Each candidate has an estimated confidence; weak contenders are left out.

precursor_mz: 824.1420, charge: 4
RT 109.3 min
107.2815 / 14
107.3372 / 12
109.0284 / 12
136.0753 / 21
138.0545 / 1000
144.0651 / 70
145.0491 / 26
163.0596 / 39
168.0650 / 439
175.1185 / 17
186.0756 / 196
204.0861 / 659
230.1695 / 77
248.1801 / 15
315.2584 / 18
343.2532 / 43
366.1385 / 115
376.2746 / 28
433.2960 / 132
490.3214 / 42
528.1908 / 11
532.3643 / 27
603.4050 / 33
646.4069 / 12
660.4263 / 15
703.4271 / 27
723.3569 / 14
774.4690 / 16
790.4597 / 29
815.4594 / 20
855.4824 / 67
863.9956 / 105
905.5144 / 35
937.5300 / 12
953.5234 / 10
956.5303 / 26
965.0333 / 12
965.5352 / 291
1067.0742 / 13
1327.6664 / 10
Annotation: 138.0545: ox HexNAc fragment, 204.0861: ox HexNAc, 168.0650: ox HexNAc-2H2O, 965.5352: Y1++, 186.0756: ox HexNAc-H2O, 433.2960: y2, 366.1385: ox HexHexNAc, 863.9956: Y0++, 230.1695: tag ion, 144.0651: ox HexNAc fragment, 343.2532: b1, 490.3214: b2, 603.4050: b3, 790.4597: y6, 376.2746: y1, 532.3643: y3, 703.4271: y5, 136.0753: imm. Y, 315.2584: a1, 774.4690: b5, 660.4263: b4, 1067.0742: Y2++, 646.4069: y4, 937.5300: b6, 528.1908: ox Hex2HexNAc, 953.5234: y7
What it could be: {"[TMT6plex]-LFLGNYSGNVGK[TMT6plex] carrying about 1566 Da of N-glycan of unsettled composition, taking the precursor as the M+1 isotope peak": "fairly confident"}
Observed mass: 3292.539 Da

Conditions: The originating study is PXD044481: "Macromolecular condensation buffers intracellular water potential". In terms of species, the sample is from Mus musculus. Sample details: material: primary lung fibroblasts; tmt channels: control, hypoosmotic, hyperosmotic, low temperature, high temperature (duplicates) mixed in one run. Protein cleavage by trypsin. Measured on Q Exactive (HCD).